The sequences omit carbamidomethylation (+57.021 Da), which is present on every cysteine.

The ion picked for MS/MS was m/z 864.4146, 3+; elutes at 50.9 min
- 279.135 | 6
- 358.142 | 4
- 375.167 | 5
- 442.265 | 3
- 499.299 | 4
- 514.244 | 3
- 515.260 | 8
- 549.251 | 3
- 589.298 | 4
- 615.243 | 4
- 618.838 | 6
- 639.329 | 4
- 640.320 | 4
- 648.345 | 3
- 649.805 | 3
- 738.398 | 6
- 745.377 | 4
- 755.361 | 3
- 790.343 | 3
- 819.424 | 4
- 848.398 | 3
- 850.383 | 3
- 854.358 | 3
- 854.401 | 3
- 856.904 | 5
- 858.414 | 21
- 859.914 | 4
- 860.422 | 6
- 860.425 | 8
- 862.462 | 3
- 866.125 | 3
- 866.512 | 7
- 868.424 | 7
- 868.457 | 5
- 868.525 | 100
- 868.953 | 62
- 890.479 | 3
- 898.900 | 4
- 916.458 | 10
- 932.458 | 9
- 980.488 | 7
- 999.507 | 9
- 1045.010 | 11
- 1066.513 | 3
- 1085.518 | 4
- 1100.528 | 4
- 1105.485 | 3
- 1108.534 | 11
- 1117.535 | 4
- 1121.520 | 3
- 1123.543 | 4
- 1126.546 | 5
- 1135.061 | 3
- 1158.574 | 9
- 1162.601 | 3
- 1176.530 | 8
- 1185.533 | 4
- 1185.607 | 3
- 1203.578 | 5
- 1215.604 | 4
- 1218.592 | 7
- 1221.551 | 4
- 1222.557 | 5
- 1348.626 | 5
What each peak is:
1105.485 → y9
1176.530 → y10
859.914 → y16^2
916.458 → y17^2
980.488 → y19^2
1045.010 → y20^2
375.167 → b3
1158.574 → b11
1100.528 → y21-NH3^2
358.142 → b3-NH3
615.243 → b5-NH3
858.414 → parent-H2O^3
860.422 → y16^2 isotope
Putative peptide: QM(ox)VQEGALTALASVADSSQEHFQK, very likely
Modifications: oxidation on M2 | Chemical formula: C109H175N31O40S | Calculated mass: 2590.2333 Da | Matched intensity: 20% | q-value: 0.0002 | Measured neutral mass: 2590.222 Da

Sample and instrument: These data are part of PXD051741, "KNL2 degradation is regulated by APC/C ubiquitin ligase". Sample origin: Arabidopsis thaliana. Experimental condition: extract: IgG bead affinity purification, in-gel tryptic digest. Proteolysis: trypsin. The mass spectrometer was maXis.